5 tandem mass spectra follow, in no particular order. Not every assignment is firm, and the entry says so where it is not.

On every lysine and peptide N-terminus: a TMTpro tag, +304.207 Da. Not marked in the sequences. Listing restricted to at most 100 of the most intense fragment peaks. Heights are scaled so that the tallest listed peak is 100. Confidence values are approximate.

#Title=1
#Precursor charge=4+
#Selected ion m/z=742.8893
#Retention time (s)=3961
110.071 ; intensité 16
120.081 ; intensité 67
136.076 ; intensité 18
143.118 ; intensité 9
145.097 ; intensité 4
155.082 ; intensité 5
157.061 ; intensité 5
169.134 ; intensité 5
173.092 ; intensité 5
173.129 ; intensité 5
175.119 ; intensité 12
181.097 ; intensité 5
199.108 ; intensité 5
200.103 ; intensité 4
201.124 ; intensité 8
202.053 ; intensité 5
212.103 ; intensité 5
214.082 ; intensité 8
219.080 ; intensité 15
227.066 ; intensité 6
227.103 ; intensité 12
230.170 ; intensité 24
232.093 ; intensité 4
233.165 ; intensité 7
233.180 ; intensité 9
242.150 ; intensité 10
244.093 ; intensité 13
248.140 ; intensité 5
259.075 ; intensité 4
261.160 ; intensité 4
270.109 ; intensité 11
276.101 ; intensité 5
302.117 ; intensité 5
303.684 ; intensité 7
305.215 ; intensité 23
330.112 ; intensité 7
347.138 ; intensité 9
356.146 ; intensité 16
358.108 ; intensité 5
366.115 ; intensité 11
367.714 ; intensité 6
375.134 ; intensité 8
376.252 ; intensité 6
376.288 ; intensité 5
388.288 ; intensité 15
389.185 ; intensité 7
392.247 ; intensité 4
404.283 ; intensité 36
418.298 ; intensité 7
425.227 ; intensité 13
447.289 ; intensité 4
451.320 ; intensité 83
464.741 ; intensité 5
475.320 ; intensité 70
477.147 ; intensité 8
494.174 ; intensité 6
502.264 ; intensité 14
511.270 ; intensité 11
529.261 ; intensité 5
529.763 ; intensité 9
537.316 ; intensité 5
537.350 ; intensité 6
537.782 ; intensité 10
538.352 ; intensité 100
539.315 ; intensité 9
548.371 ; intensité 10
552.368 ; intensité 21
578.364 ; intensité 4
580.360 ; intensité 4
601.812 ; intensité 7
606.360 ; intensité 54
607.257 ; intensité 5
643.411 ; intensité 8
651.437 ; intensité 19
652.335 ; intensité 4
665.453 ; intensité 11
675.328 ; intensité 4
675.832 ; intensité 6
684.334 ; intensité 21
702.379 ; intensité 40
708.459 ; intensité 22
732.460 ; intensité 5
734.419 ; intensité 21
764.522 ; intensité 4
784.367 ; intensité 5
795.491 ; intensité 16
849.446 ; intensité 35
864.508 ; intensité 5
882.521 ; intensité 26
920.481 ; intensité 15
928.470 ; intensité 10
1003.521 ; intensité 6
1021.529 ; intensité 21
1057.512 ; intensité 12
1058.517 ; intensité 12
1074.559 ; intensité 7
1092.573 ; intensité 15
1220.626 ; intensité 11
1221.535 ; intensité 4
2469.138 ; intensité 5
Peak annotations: 451.320 [y1 +K]; 538.352 [y2 +S]; 651.437 [y3 +L]; 708.459 [y4 +G]; 795.491 [y5 +S]; 882.521 [y6 +S]; 404.283 [b1 +V]; 475.320 [b2 +A]; 606.360 [b3 +M]; 734.419 [b4 +Q]; 849.446 [b5 +D]; 920.481 [b6 +A]; 1021.529 [b7 +T]; 1092.573 [b8 +A]; 1220.626 [b9 +Q]; 864.508 [y6-18]; 1003.521 [b7-18]; 1074.559 [b8-18]; 376.288 [a1]; 578.364 [a3]; 145.097 [int. AT-28]; 155.082 [int. AT-18]; 173.092 [int. AT]; 173.129 [int. IS-28]; 200.103 [int. AQ]; 201.124 [int. IS]; 214.082 [int. SSG-18]; 219.080 [int. M[Oxidation]A]; 232.093 [int. SSG]; 233.165 [int. FI-28]; 242.150 [int. LQ]; 244.093 [int. QD]; 261.160 [int. FI]; 276.101 [int. QM[Oxidation]]; 347.138 [int. AQM[Oxidation]]; 366.115 [int. M[Oxidation]AM[Oxidation]]; 375.134 [int. MQD]; 389.185 [int. M[Oxidation]LQ]; 494.174 [int. QM[Oxidation]AM[Oxidation]]; 120.081 [Imm-F]; 305.215 [whole tag]
Putative IDs:
- VAMQDATAQM[Oxidation]AM[Oxidation]LQFISSGLSK (confidence 0.99)
Mods: oxidation on M10 and oxidation on M12
Calculated monoisotopic mass: 2967.5365 Da
Cleavages seen: 15 of 21
Protein match: Aconitate hydratase, mitochondrial (ACO2, Q99798)
Position in protein: 96-117

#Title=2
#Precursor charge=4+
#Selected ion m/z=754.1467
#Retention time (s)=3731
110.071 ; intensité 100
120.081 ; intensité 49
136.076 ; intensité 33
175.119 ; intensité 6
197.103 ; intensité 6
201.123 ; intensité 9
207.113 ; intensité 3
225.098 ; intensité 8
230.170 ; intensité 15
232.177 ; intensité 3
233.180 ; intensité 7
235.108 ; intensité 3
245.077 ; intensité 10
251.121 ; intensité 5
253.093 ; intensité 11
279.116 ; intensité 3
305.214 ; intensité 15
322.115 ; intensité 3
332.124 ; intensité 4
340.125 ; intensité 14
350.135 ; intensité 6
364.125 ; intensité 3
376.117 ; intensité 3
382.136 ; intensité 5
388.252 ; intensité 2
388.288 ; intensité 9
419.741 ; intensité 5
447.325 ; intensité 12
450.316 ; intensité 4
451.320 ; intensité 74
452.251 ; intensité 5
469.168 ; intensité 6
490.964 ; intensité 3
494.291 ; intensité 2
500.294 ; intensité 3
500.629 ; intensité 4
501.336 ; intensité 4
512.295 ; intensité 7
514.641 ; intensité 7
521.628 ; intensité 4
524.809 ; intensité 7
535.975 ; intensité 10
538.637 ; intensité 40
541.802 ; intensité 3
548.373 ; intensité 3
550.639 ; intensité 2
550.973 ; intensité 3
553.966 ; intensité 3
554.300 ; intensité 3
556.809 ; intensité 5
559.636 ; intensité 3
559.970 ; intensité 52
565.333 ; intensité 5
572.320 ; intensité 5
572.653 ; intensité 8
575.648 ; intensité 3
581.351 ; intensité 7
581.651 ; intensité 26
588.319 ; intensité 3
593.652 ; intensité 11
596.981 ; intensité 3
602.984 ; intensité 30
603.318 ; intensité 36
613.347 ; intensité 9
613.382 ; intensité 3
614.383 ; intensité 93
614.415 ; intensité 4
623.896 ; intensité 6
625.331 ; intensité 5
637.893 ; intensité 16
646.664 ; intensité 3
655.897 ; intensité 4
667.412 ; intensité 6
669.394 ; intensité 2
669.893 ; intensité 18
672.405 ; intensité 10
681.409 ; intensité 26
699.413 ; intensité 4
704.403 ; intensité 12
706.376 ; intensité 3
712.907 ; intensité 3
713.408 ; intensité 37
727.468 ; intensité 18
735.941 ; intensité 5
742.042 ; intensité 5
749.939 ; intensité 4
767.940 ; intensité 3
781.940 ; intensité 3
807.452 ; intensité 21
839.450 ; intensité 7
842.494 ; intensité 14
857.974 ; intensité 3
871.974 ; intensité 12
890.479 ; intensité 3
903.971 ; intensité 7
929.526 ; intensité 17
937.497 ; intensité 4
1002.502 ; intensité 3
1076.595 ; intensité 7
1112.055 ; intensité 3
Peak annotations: 451.320 [y1 +K]; 614.383 [y2 +Y]; 727.468 [y3 +I]; 842.494 [y4 +D]; 929.526 [y5 +S]; 1076.595 [y6 +F]; 452.251 [b1 +M[Oxidation]]; 565.333 [b2 +I]; 556.809 [b6^2]; 613.347 [b7^2 +L]; 669.893 [b8^2 +I]; 713.408 [b9^2 +S]; 781.940 [b10^2 +H]; 521.628 [b10^3]; 839.450 [b11^2 +D]; 559.970 [b11^3]; 903.971 [b12^2 +E]; 602.984 [b12^3]; 646.664 [b13^3 +M]; 501.336 [b2-64]; 704.403 [b9-18^2]; 197.103 [int. SH-28]; 201.123 [int. IS]; 207.113 [int. FS-28]; 225.098 [int. SH]; 235.108 [int. FS]; 245.077 [int. DE]; 251.121 [int. MF-28]; 253.093 [int. HD]; 279.116 [int. MF]; 322.115 [int. SHD-18]; 332.124 [int. FSD-18]; 340.125 [int. SHD]; 350.135 [int. FSD]; 364.125 [int. HDE-18]; 376.117 [int. DEM]; 382.136 [int. HDE]; 469.168 [int. SHDE]; 110.071 [Imm-H]; 120.081 [Imm-F]; 136.076 [Imm-Y]; 305.214 [whole tag]; 603.318 [b12^3 isotope]
Putative IDs:
- M[Oxidation]IIYRDLISHDEMFSDIYK (confidence 0.99)
Mods: oxidation on M1
Calculated monoisotopic mass: 3012.5586 Da
Cleavages seen: 15 of 18
Protein match: Translationally-controlled tumor protein (TPT1, P13693)
Position in protein: 1-19

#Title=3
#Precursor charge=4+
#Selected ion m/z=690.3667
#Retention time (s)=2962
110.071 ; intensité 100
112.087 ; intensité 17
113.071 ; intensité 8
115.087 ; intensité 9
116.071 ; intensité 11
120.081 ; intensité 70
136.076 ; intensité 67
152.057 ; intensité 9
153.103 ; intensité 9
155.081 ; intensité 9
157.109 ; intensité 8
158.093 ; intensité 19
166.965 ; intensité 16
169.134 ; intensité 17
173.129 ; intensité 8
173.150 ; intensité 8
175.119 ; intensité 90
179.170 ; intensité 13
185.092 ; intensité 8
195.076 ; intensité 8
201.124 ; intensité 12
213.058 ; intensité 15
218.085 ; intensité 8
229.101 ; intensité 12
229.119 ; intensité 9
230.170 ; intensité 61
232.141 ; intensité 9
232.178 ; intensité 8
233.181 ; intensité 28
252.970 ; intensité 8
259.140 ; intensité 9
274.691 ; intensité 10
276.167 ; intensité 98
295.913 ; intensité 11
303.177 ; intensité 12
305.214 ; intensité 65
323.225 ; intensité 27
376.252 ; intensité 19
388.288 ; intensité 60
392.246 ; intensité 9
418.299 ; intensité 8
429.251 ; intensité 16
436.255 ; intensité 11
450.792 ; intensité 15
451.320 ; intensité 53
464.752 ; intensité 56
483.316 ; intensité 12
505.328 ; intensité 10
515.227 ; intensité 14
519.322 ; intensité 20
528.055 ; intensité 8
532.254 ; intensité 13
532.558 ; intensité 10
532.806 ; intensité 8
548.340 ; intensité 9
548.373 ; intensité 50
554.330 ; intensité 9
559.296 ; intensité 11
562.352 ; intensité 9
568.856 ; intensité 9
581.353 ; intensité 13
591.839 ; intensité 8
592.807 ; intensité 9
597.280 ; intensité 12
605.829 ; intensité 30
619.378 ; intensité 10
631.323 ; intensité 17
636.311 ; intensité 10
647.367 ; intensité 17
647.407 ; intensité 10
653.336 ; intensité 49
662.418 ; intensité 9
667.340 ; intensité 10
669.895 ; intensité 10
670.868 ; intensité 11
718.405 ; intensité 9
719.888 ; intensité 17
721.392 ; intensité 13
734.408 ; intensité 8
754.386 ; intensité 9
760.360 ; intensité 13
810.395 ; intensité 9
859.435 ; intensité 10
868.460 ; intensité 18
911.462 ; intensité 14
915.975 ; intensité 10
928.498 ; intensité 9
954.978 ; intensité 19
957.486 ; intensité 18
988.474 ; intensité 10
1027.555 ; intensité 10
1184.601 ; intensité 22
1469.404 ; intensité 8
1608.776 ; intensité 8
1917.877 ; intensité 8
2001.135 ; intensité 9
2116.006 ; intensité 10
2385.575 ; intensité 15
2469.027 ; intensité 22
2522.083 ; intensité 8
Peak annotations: 175.119 [y1 +R]; 276.167 [y2 +T]; 928.498 [y8]; 464.752 [y8^2]; 436.255 [b1 +M]; 670.868 [b6^2]; 915.975 [b10^2]; 157.109 [y1-18]; 158.093 [y1-17]; 259.140 [y2-17]; 911.462 [y8-17]; 653.336 [int. PGLRND]; 112.087 [Imm-R-17]; 120.081 [Imm-F]; 305.214 [whole tag]
Putative IDs:
- MLEKDDFLDDPGLRNDTR (confidence 0.85)
Mods: only the fixed ones
Calculated monoisotopic mass: 2757.4253 Da
Cleavages seen: 5 of 17
Protein match: DNA-directed RNA polymerase III subunit RPC4 (POLR3D, P05423)
Position in protein: 157-174

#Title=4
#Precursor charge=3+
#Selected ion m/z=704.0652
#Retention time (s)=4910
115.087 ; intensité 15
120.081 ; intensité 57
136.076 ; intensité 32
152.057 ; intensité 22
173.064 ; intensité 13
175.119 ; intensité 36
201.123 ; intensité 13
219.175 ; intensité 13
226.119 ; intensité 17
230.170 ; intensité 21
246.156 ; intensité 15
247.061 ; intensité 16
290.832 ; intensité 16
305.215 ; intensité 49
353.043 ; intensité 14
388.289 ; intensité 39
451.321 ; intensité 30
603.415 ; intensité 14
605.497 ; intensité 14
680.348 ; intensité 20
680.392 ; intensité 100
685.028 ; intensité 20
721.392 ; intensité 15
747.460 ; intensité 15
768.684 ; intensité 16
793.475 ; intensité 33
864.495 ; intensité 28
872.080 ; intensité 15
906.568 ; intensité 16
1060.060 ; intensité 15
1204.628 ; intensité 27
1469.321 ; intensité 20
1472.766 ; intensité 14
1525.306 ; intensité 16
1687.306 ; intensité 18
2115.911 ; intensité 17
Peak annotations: 175.119 [y1 +R]; 864.495 [y8]; 1204.628 [y11 +PQD]; 680.392 [b3 +FLD]; 793.475 [b4 +L]; 906.568 [b5 +I]; 120.081 [Imm-F]; 305.215 [whole tag]
Putative IDs:
- FLDLIPQDTLAVASFR (confidence 0.80)

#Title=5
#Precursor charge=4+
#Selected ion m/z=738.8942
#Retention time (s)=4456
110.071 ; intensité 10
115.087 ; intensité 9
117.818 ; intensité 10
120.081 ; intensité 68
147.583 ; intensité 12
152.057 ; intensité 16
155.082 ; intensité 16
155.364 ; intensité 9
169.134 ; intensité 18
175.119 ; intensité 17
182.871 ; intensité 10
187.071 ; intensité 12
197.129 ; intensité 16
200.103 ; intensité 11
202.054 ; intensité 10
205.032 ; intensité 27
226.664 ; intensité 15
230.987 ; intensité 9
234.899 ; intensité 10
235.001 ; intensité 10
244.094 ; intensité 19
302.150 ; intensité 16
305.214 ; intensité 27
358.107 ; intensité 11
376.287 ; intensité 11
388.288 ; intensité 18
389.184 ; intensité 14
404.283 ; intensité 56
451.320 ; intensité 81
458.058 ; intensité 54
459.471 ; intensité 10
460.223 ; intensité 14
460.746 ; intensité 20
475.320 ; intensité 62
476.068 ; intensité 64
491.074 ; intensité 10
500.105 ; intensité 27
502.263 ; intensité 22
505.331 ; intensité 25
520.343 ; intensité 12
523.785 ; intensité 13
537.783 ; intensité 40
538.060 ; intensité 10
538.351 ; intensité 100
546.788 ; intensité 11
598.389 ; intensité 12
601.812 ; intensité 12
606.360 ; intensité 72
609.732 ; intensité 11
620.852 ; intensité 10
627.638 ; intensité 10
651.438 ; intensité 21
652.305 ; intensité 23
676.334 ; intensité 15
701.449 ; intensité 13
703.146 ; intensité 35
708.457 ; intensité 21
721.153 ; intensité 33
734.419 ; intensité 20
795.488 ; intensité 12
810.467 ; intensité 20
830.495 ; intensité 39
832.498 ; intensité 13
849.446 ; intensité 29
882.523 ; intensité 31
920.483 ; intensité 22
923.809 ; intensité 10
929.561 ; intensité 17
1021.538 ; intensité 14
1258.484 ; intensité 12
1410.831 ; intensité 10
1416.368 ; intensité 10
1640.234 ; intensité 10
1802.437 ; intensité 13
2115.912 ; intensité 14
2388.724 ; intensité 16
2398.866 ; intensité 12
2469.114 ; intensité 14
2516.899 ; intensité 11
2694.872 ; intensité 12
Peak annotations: 451.320 [y1 +K]; 538.351 [y2 +S]; 651.438 [y3 +L]; 708.457 [y4 +G]; 795.488 [y5 +S]; 882.523 [y6 +S]; 404.283 [b1 +V]; 475.320 [b2 +A]; 606.360 [b3 +M]; 734.419 [b4 +Q]; 849.446 [b5 +D]; 920.483 [b6 +A]; 1021.538 [b7 +T]; 520.343 [y2-18]; 376.287 [a1]; 389.184 [int. M[Oxidation]LQ]; 460.223 [int. AM[Oxidation]LQ]; 120.081 [Imm-F]; 305.214 [whole tag]
Putative IDs:
- VAMQDATAQMAM[Oxidation]LQFISSGLSK (confidence 0.85)
- VAMQDATAQM[Oxidation]AMLQFISSGLSK (confidence 0.15)
These differ only in where the modification sits.
Mods: oxidation on M12
Calculated monoisotopic mass: 2951.5416 Da
Cleavages seen: 13 of 21
Protein match: Aconitate hydratase, mitochondrial (ACO2, Q99798)
Position in protein: 96-117

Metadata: The sample is from Homo sapiens. Conditions of this sample: strain: LNCaP; material: nuclear lysate. The proteins were cleaved with trypsin. Spectra from Orbitrap Exploris 480, fragmentation method HCD.